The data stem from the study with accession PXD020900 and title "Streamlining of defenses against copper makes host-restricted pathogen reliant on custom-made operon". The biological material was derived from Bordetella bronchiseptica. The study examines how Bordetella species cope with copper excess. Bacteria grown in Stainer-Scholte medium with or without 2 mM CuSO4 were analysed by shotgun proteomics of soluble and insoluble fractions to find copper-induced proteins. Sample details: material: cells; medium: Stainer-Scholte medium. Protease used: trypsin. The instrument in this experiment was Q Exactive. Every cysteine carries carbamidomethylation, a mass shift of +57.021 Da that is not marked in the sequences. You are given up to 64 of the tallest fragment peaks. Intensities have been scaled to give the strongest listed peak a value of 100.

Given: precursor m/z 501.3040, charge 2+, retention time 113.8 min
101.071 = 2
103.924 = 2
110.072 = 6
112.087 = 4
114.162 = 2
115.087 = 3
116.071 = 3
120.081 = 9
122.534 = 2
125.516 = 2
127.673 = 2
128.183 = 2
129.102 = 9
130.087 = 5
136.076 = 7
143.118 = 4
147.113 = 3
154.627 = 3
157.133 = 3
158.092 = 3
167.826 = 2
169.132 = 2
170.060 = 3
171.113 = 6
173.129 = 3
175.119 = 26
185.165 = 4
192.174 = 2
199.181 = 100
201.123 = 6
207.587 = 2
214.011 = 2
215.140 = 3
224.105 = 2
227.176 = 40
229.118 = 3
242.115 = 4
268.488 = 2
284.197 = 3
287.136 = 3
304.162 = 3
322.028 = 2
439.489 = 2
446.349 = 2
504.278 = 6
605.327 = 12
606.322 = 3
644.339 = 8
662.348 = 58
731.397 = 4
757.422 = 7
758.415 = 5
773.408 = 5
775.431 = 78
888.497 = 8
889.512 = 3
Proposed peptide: LLLGTTVER, 0.99
Modifications: none
Molecular formula: C44H80N12O14
Calculated monoisotopic mass: 1000.5917 Da
Backbone bonds with an ion: 6 of 8
Protein match: Universal stress family protein (L490_4361, A0ABR4RLR1)
Position in protein: 118-126
Neutral mass: 1000.593 Da
Interpreted peaks:
199.181  a2
775.431  y7
662.348  y6
227.176  b2
175.119  y1
605.327  y5
644.339  y6-H2O
757.422  y7-H2O
201.123  internal TV
504.278  y4
171.113  internal LG
112.087  R-NH3 immonium
143.118  internal LG-CO
284.197  internal LLG
229.118  internal VE
158.092  y1-NH3
304.162  y2
173.129  internal TV-CO
287.136  y2-NH3